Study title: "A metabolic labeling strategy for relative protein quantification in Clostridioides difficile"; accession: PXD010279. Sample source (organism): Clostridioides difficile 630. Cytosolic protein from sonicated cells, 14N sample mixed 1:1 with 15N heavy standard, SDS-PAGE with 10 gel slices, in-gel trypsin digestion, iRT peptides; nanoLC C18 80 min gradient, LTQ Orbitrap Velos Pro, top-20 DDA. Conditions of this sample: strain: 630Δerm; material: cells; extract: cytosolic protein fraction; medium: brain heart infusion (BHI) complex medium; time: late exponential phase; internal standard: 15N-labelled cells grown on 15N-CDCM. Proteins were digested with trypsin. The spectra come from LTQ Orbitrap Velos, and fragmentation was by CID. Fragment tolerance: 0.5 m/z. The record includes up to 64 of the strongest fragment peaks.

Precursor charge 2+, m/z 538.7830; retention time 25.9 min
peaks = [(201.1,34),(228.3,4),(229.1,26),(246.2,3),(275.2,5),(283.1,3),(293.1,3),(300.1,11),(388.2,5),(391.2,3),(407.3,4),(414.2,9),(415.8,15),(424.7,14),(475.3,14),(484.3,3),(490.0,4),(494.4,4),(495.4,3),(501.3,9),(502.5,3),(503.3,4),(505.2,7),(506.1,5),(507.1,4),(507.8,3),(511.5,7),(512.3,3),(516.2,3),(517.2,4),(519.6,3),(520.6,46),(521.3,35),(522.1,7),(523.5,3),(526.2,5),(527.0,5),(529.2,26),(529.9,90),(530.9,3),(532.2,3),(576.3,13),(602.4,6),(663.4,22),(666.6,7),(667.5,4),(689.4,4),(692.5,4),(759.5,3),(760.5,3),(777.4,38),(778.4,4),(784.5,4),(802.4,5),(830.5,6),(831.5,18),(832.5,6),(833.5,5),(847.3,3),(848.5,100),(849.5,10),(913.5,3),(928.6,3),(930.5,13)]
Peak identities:
848.5	y8
529.9	precursor-H2O++
777.4	y7
201.1	a2
229.1	b2
663.4	y6
831.5	y8-NH3
415.8	y8-H2O++
475.3	y4
424.7	y8++
576.3	y5
930.5	b9
300.1	b3
849.5	y8 M+1
501.3	b5
414.2	b4
832.5	y8-NH3 M+1
830.5	y8-H2O
602.4	b6
802.4	b8
388.2	y3
275.2	y2
778.4	y7 M+1
784.5	b8-H2O
689.4	b7
484.3	b5-NH3
913.5	b9-NH3
759.5	y7-H2O
Top hit: DIANSTSIQK
Match confidence: firm
Modifications: none
Molecular formula: C44H77N13O18
Theoretical neutral mass: 1075.5510 Da
Explained intensity: 67%
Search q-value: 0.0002
Protein match: Cell surface protein cwp19 (cwp19, Q183K2)
Position in protein: 371-380
Taxon: Clostridioides difficile
Observed mass: 1075.551 Da
Order taken from the database: D1-I2